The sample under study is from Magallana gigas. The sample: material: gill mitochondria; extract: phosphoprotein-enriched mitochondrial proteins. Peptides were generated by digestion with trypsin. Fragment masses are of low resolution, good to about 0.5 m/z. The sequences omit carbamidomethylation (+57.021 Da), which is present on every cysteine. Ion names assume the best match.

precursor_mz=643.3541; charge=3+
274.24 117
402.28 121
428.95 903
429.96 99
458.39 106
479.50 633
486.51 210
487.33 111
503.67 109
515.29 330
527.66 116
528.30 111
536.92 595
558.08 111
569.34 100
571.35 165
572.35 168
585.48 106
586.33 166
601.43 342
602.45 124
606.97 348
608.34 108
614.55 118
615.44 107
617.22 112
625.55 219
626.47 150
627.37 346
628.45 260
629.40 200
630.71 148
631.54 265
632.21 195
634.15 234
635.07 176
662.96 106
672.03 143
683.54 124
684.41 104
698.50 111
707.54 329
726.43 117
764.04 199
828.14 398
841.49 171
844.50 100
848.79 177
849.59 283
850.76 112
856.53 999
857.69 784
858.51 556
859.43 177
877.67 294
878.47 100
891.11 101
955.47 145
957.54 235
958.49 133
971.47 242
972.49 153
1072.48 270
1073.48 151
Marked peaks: y2 +VR 274.24, y5 +LQL 628.45, y7 +PM 856.53, y7(2+) 428.95, y8 +T 957.54, y8(2+) 479.50, y13(2+) 672.03, y15(2+) +IA 764.04, b4 402.28, b6 +IA 586.33, b11 971.47, b11(2+) 486.51, b12 +T 1072.48, b12(2+) 536.92, b13(2+) +P 585.48, b17(2+) 828.14, b18(2+) +V 877.67, y4 or b5 515.29, b15-18(2+) or y14-18(2+) 698.50, y14(2+) or b15(2+) 707.54, y8 M+1 958.49, b11 M+1 972.49, b12 M+1 1073.48
Peptide call: NVGMIAGGTGITPMLQLVR (0.99)
Modifications: none | Monoisotopic mass: 1927.0383 Da | Matched intensity: 48% | Bond coverage: 8 of 18 | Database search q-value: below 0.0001 | Measured neutral mass: 1927.040 Da